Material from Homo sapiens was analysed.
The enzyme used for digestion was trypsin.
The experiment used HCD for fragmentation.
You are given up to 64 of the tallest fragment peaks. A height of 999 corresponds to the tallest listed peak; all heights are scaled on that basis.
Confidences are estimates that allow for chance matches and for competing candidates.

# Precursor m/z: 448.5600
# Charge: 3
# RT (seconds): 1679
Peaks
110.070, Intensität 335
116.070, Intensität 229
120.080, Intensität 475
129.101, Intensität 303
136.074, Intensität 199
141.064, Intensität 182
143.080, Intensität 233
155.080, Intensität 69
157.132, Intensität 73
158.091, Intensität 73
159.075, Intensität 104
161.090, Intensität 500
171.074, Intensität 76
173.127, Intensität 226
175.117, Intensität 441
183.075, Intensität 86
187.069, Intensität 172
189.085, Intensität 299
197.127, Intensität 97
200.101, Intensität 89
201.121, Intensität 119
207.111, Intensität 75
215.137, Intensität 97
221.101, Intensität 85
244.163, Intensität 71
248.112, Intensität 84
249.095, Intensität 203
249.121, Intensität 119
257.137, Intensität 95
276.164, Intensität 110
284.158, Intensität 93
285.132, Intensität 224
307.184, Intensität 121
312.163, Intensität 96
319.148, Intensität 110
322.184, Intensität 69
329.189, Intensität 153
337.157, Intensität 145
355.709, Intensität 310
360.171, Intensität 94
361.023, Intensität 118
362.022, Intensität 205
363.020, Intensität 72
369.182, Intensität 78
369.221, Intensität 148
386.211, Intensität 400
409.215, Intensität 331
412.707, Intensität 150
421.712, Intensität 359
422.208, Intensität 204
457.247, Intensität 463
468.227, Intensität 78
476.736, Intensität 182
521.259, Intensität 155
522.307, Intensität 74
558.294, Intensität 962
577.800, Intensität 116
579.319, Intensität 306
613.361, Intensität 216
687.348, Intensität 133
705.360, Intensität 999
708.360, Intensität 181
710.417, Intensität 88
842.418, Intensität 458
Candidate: TSLAQHFTAGPGR at M+1 (strong)
Molecular formula: C58H91N19O18; Calculated mass: 1341.6789 Da; Explained intensity: 61%; Bonds covered: 9 of 12; Precursor neutral mass: 1342.658 Da (M+1 peak); Stretches of unproven order: T1-S2, A4-Q5, P11-G12
Fragment assignments:
y1 175.117
y3 329.189
y4 386.211
y5 457.247
y6 558.294
y7 705.360
y8 842.418
y8++ 421.712
y10++ 521.259
y11++ 577.800
b2 189.085
y1-NH3 158.091
y3-NH3 312.163
y4-NH3 369.182
y7-H2O 687.348
y8-H2O++ 412.707
y9-H2O++ 476.736
b2-H2O 171.074
b3-H2O 284.158
a2 161.090
internal GP 155.080
internal SL-CO 173.127
internal AQ 200.101
internal SL 201.121
internal FT 249.121
internal HF-CO 257.137
internal HF 285.132
internal AQH 337.157
Imm-H 110.070
Imm-F 120.080